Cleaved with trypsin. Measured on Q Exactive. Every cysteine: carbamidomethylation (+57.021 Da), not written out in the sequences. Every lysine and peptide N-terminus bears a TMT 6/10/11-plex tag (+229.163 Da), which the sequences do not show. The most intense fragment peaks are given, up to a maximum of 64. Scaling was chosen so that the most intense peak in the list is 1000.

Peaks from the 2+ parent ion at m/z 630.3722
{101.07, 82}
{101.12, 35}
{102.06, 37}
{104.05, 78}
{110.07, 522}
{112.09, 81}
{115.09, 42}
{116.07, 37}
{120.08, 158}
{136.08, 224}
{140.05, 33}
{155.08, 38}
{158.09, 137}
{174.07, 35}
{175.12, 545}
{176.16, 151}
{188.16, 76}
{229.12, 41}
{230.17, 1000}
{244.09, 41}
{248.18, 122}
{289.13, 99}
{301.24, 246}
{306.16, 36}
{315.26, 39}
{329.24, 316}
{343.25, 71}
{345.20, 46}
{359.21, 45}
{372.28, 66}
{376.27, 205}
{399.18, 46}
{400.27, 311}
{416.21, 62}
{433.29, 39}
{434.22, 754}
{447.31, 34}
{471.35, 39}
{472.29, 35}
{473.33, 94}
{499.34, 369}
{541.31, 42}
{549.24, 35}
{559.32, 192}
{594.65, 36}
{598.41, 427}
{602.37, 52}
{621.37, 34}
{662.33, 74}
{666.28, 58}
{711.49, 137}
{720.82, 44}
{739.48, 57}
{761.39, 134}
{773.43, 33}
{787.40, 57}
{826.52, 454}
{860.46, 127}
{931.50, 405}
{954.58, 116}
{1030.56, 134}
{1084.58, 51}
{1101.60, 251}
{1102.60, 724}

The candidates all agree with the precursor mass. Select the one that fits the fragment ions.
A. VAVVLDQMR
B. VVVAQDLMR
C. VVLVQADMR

A, i.e. VAVVLDQMR.

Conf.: very strong
Annotation: y1 = 175.12, y2 = 306.16, y3 = 434.22, y4 = 549.24, y5 = 662.33, y6 = 761.39, y7 = 860.46, y8 = 931.50, b1 = 329.24, b2 = 400.27, b3 = 499.34, b4 = 598.41, b5 = 711.49, b6 = 826.52, b7 = 954.58, y1-NH3 = 158.09, y2-NH3 = 289.13, y3-H2O = 416.21, a1 = 301.24, a2 = 372.28, a3 = 471.35, precursor-H2O++ = 621.37, internal-LD = 229.12, internal-DQ = 244.09, immonium Q = 101.07, immonium M = 104.05, immonium R-NH3 = 112.09, whole tag = 230.17